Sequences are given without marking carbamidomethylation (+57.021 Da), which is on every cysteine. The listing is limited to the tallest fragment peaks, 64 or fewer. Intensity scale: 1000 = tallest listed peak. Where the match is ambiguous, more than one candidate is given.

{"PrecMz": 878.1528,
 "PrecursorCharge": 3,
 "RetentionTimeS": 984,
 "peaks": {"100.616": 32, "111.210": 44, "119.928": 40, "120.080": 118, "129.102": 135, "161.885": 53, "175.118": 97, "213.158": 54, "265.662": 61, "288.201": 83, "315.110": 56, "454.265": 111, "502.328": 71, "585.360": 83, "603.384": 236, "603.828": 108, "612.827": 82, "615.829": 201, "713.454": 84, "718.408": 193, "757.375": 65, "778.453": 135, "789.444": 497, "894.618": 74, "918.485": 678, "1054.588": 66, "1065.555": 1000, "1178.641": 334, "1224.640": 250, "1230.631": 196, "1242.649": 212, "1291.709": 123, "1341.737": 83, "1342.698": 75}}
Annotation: 175.118 = y1 +R, 288.201 = y2 +L, 502.328 = y4 +IT, 603.384 = y5 +T, 718.408 = y6 +D, 789.444 = y7 +A, 918.485 = y8 +E, 1065.555 = y9 +F, 1178.641 = y10 +L, 1291.709 = y11 +L, 585.360 = b6, 713.454 = b7 +K, 1054.588 = b10 +PED, 1242.649 = b12 +ST, 1341.737 = b13 +V, 454.265 = b5-18, 1224.640 = b12-18, 612.827 = b12-18^2, 213.158 = int(VL), 120.080 = F immonium
Rank 1: LGSLTLKPEDSTVLLFEADTITLR
Conf.: 99%
Modified residues: none
Elemental formula: C118H198N28O39
Calculated mass: 2631.4371 Da
Error: -0.2 ppm
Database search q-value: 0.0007
Precursor neutral mass: 2631.437 Da
Order not fixed by the main ion series: L1-L6, P8-D10, S11-T12, I21-T22

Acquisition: Enzymatic digestion was performed using trypsin. Mass spectrometer: Orbitrap Fusion Lumos.